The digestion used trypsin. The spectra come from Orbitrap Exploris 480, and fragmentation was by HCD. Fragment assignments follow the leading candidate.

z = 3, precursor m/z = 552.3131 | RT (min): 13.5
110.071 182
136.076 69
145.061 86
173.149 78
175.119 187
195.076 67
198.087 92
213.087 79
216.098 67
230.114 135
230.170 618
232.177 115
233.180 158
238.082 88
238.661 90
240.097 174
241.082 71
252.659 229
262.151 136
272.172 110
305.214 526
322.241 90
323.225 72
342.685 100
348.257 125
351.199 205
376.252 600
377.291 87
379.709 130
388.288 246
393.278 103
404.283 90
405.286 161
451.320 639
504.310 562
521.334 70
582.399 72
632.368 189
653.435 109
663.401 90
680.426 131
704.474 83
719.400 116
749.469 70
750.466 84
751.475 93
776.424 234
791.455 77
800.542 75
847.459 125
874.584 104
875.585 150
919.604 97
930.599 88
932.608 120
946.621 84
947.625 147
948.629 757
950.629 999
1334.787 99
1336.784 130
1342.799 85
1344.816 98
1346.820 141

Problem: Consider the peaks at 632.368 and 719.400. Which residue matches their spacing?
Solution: The two peaks differ by 87.032; this matches serine (S), residue mass 87.032.

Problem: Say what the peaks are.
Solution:
451.320 → y1
680.426 → y3
376.252 → b1
504.310 → b2
632.368 → b3
719.400 → b4
776.424 → b5
847.459 → b6
663.401 → y3-NH3
791.455 → y4-NH3
348.257 → a1
198.087 → internal-SGA-H2O
216.098 → internal-SGA
305.214 → tag ion

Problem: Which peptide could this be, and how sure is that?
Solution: [TMTpro]-AQQSGAQQTK[TMTpro] - confident, 99%